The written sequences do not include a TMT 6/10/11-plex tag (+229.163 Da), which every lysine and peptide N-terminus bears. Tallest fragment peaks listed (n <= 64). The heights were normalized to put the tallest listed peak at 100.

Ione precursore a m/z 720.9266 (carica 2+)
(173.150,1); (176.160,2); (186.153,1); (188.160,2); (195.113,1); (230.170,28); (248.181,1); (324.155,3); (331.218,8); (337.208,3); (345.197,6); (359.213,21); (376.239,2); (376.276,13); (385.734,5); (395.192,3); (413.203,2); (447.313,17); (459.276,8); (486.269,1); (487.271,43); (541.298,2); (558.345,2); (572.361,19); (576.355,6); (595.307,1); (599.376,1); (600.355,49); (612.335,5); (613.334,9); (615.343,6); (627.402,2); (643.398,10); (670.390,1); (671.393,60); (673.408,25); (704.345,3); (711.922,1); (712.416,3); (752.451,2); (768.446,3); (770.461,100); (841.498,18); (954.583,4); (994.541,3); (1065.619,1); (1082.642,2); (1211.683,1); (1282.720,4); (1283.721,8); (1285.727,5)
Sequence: EQLAPPEAK 0.99
Chemical formula: C59[13C]8H111N13[15N]2O19 | Calculated mass: 1439.8390 Da | Backbone bonds with an ion: 8 of 8 | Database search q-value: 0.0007 | Protein match: Canopy b (CNPYb, Q9VVW7) | Residues: 199-207 | Neutral mass: 1439.839 Da | Order taken from the database: none
Assigned peaks:
(173.150,1) [unknown]; (176.160,2) [unknown]; (186.153,1) [unknown]; (188.160,2) [unknown]; (195.113,1) [int. PP]; (230.170,28) [whole tag]; (248.181,1) [unknown]; (324.155,3) [int. PPE]; (331.218,8) [a1]; (337.208,3) [y4²⁺]; (345.197,6) [unknown]; (359.213,21) [b1]; (376.239,2) [unknown]; (376.276,13) [y1]; (385.734,5) [y5²⁺]; (395.192,3) [int. APPE]; (413.203,2) [unknown]; (447.313,17) [y2]; (459.276,8) [a2]; (486.269,1) [unknown]; (487.271,43) [b2]; (541.298,2) [unknown]; (558.345,2) [y3-H2O]; (572.361,19) [a3]; (576.355,6) [y3]; (595.307,1) [unknown]; (599.376,1) [unknown]; (600.355,49) [b3]; (612.335,5) [unknown]; (613.334,9) [unknown]; (615.343,6) [unknown]; (627.402,2) [unknown]; (643.398,10) [a4]; (670.390,1) [unknown]; (671.393,60) [b4]; (673.408,25) [y4]; (704.345,3) [unknown]; (711.922,1) [precursor-H2O²⁺]; (712.416,3) [precursor-NH3²⁺]; (752.451,2) [y5-H2O]; (768.446,3) [b5]; (770.461,100) [y5]; (841.498,18) [y6]; (954.583,4) [y7]; (994.541,3) [b7]; (1065.619,1) [y8-NH3]; (1082.642,2) [y8]; (1211.683,1) [unknown]; (1282.720,4) [unknown]; (1283.721,8) [unknown]; (1285.727,5) [unknown]

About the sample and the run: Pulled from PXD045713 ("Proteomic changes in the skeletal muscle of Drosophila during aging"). Taxon: Drosophila melanogaster. The digestion used trypsin. Acquired on Orbitrap Fusion with HCD.